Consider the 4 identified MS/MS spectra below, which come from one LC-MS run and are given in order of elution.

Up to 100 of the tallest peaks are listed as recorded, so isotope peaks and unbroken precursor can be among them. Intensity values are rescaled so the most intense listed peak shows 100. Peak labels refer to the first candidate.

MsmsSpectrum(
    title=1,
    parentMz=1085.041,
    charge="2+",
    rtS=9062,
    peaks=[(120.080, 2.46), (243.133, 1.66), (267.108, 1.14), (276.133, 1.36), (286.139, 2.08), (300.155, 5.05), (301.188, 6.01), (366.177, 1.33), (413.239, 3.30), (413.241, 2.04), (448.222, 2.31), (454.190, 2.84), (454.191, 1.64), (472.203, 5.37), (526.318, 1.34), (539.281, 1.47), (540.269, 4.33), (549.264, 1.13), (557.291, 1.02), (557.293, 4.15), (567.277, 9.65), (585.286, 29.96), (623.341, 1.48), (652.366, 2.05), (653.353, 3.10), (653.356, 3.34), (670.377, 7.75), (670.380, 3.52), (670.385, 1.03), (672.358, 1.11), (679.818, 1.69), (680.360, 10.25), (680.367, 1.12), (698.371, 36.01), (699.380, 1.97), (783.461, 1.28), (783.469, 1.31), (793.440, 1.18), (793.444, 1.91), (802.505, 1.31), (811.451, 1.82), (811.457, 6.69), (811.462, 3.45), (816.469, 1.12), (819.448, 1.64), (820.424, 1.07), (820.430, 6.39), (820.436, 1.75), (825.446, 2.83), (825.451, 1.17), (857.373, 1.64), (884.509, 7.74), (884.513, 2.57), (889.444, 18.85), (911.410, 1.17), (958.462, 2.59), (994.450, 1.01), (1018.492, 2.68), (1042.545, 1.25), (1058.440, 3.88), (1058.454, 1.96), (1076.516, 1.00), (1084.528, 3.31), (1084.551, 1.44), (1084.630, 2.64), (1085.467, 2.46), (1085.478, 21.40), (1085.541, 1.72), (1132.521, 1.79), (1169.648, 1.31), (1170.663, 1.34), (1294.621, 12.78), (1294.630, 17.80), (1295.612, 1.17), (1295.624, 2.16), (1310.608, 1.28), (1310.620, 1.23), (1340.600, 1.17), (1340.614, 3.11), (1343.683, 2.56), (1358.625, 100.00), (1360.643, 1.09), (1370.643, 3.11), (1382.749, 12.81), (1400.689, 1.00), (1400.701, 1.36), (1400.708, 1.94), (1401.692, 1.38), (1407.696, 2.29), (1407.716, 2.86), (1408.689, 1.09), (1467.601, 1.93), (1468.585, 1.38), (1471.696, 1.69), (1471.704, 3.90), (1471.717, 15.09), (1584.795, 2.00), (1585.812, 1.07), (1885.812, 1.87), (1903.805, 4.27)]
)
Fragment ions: 243.133 -> internal EL, 286.139 -> b3, 300.155 -> internal IGE, 301.188 -> y3, 413.239 -> internal IGEL, 448.222 -> y4, 454.191 -> b5-18, 472.203 -> b5, 557.293 -> a6, 567.277 -> b6-18, 585.286 -> b6, 670.377 -> a7, 679.818 -> y13^2, 680.360 -> b7-18, 698.371 -> b7, 699.380 -> b7 M+1, 783.461 -> a8, 793.444 -> b8-18, 811.457 -> b8, 825.446 -> y9-64, 889.444 -> y9, 1018.492 -> y10, 1076.516 -> precursor-17^2, 1132.521 -> y11, 1294.630 -> y13-64, 1295.624 -> y13-64 M+1, 1340.614 -> y13-18, 1358.625 -> y13, 1407.716 -> y14-64, 1471.704 -> y14, 1584.795 -> y15, 1585.812 -> y15 M+1
Interpretation: DGIGELIIPENEPGSSIM(+15.99)PGK (near certain)
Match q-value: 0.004
Source protein: Fumarate hydratase class II (fumC, A0A6N2SJI2)
Protein's organism: Schaalia odontolytica

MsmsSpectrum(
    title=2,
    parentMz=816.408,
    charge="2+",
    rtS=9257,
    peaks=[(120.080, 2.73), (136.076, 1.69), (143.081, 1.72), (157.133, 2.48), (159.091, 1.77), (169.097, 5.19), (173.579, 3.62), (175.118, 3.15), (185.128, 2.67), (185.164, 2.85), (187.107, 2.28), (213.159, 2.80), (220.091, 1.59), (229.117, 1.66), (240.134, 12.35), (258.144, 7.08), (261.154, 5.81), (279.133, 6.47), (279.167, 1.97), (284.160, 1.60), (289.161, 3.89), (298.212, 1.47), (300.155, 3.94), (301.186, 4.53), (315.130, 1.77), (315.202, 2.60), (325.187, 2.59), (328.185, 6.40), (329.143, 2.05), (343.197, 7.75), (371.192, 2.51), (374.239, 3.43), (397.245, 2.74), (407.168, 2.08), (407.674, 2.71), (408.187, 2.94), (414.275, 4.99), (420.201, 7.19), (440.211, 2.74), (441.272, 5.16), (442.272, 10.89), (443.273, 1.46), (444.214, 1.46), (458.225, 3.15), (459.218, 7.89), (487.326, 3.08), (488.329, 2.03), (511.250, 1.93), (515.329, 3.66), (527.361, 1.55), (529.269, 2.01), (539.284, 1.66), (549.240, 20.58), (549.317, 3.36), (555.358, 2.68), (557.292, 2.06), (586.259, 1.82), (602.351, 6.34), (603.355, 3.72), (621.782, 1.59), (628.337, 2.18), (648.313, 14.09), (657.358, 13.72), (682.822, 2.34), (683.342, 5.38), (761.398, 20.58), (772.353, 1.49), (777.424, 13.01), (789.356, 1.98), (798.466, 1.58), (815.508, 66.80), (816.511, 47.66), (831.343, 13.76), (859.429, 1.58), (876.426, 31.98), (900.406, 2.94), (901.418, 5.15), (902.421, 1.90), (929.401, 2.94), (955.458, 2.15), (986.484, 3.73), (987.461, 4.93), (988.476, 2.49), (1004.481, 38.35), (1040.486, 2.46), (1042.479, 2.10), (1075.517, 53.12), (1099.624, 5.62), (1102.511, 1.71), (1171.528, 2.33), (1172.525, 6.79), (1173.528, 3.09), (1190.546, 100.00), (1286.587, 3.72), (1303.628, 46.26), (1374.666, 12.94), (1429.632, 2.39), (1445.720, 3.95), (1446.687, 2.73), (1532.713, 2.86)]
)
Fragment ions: 143.081 -> internal AA, 157.133 -> internal AL-28, 169.097 -> b2-18, 175.118 -> y1, 185.128 -> internal AL, 185.164 -> internal LV-28, 187.107 -> b2, 213.159 -> internal LV, 229.117 -> internal LD, 240.134 -> b3-18, 258.144 -> b3, 289.161 -> y2, 300.155 -> internal ALD, 315.130 -> internal DAQ, 328.185 -> internal DLV, 343.197 -> internal SAAL, 371.192 -> internal AALD, 420.201 -> y3, 539.284 -> b6-18, 549.240 -> y4, 557.292 -> b6, 648.313 -> y5, 761.398 -> y6, 876.426 -> y7, 987.461 -> y8-17, 1004.481 -> y8, 1075.517 -> y9, 1172.525 -> y10-18, 1173.528 -> y10-18 M+1, 1190.546 -> y10, 1303.628 -> y11, 1374.666 -> y12
Interpretation: VSAALDAQDLVEMNR (near certain)
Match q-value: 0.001
Source protein: Glycine/betaine ABC transporter (APY09_03505, A0A0V8RZB9)
Protein's organism: Schaalia odontolytica

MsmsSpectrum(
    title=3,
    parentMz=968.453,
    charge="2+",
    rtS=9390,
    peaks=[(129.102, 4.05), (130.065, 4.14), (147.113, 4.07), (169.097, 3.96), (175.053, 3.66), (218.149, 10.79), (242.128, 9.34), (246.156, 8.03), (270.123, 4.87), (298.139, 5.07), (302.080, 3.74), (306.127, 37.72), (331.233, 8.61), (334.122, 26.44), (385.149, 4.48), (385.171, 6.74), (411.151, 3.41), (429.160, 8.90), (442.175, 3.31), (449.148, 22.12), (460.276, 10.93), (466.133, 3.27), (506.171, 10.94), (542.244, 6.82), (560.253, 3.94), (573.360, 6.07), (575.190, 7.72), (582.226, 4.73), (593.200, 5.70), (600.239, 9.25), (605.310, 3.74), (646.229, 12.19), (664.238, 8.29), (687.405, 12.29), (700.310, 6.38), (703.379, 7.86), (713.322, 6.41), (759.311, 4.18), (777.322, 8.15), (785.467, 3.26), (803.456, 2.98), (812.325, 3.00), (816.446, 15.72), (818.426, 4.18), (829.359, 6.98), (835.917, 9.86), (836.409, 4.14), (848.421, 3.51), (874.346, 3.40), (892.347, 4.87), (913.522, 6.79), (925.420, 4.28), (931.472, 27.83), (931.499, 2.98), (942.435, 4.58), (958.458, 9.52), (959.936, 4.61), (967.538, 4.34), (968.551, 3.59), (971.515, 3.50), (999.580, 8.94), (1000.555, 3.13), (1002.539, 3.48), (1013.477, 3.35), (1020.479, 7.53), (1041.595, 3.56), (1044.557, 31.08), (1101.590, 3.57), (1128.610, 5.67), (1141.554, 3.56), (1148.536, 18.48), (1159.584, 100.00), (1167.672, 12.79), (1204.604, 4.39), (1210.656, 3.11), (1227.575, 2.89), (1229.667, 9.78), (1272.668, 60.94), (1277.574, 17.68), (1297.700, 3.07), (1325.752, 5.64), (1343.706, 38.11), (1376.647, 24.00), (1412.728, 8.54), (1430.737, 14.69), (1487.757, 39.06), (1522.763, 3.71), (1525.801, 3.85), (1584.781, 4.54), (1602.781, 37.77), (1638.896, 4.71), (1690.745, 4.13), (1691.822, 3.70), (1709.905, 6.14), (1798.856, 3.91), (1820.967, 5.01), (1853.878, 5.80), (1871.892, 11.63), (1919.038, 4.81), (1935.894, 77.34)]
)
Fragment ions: 246.156 -> y2, 429.160 -> b4-18, 542.244 -> b5-18, 560.253 -> b5, 605.310 -> y5, 848.421 -> y7, 959.936 -> precursor-17^2, 1020.479 -> y9, 1148.536 -> y11, 1277.574 -> y12, 1376.647 -> y13, 1690.745 -> b16, 1691.822 -> y16, 1935.894 -> precursor
Interpretation: DETTIVEGAGDKDMLDAR (very likely)
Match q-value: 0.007

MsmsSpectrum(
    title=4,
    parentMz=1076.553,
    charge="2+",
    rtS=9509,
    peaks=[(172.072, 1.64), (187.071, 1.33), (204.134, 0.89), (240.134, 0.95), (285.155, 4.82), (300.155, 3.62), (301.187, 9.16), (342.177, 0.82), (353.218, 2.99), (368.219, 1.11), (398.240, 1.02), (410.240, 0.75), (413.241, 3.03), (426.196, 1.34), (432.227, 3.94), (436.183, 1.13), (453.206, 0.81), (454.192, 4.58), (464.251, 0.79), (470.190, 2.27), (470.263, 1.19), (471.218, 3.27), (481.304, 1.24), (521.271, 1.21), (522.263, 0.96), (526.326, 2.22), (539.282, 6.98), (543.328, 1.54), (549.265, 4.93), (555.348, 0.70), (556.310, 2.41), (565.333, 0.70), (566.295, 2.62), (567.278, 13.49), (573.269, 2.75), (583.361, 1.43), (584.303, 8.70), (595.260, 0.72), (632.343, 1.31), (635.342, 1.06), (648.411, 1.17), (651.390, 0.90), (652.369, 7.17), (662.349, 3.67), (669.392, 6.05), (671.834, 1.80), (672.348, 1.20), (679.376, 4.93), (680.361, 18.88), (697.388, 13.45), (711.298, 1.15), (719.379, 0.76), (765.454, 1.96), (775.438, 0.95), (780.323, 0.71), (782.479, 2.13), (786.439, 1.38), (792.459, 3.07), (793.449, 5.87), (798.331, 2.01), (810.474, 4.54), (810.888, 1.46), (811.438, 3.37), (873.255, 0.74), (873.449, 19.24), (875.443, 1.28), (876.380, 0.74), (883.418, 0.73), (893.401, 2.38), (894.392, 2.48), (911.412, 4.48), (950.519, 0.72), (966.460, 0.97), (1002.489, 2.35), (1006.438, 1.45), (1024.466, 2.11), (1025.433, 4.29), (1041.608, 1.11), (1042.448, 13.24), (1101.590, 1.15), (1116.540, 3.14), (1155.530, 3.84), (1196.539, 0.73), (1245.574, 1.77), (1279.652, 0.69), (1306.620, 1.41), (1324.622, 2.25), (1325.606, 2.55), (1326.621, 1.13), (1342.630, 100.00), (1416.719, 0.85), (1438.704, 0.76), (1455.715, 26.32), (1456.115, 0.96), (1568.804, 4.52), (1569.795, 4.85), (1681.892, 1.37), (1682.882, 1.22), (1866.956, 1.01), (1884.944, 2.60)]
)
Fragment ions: 172.072 -> b2, 187.071 -> internal GE, 204.134 -> y2, 285.155 -> b3, 300.155 -> internal IGE, 301.187 -> y3, 342.177 -> b4, 413.241 -> internal IGEL, 432.227 -> y4, 453.206 -> b5-18, 454.192 -> b5-17, 470.190 -> internal PENE, 471.218 -> b5, 556.310 -> a6, 566.295 -> b6-18, 567.278 -> b6-17, 573.269 -> internal PGSSIM, 584.303 -> b6, 632.343 -> y6, 669.392 -> a7, 679.376 -> b7-18, 680.361 -> b7-17, 697.388 -> b7, 719.379 -> y7, 782.479 -> a8, 792.459 -> b8-18, 793.449 -> b8-17, 810.474 -> b8, 873.449 -> y9, 1002.489 -> y10, 1116.540 -> y11, 1245.574 -> y12, 1279.652 -> b12, 1324.622 -> y13-18, 1325.606 -> y13-17, 1342.630 -> y13, 1455.715 -> y14, 1568.804 -> y15, 1569.795 -> y15 M+1, 1681.892 -> y16, 1682.882 -> y16 M+1
Interpretation: NGIGELIIPENEPGSSIMPGK (near certain)
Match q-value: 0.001

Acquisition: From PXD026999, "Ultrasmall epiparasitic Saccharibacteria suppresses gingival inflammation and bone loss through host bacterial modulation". The material is from Schaalia odontolytica. Sample details: material: cell wall; medium: brain heart infusion (BHI) broth; time: 24 h growth; extract: mutanolysin-released cell wall proteins. The protease here was trypsin. Measurements were performed with Orbitrap Fusion as the instrument.